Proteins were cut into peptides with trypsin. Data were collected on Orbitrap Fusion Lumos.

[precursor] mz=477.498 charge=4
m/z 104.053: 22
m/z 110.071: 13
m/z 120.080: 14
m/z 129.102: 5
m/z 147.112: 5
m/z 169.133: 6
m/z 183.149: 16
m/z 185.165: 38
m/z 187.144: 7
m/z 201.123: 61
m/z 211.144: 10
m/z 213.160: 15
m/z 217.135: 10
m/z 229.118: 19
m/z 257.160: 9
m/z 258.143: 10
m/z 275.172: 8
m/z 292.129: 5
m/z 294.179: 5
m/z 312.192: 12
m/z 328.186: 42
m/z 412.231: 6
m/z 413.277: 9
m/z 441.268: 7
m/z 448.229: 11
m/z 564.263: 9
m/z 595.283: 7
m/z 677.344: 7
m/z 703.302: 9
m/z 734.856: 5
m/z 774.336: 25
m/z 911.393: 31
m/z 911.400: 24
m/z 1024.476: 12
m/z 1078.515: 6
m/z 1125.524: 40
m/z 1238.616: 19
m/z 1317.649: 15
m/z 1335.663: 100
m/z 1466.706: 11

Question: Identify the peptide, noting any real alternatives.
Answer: VLDIMPLTLHAC[+57.0215]MHQK - 0.99

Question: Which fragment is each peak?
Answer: 104.053 imm. M | 110.071 imm. H | 129.102 y1-H2O+ | 147.112 y1+ | 183.149 int(PL-CO) | 185.165 a2+ | 201.123 int(LD-CO) | 211.144 int(PL) | 213.160 b2+ | 229.118 int(LD) | 257.160 y2-H2O+ | 258.143 y2-NH3+ | 275.172 y2+ | 294.179 int(PLT-H2O) | 312.192 int(PLT) | 328.186 b3+ | 412.231 y3+ | 413.277 a4+ | 441.268 b4+ | 703.302 y5+ | 774.336 y6+ | 911.400 y7+ | 1024.476 y8+ | 1125.524 y9+ | 1238.616 y10+ | 1317.649 y11-H2O+ | 1335.663 y11+ | 1466.706 y12+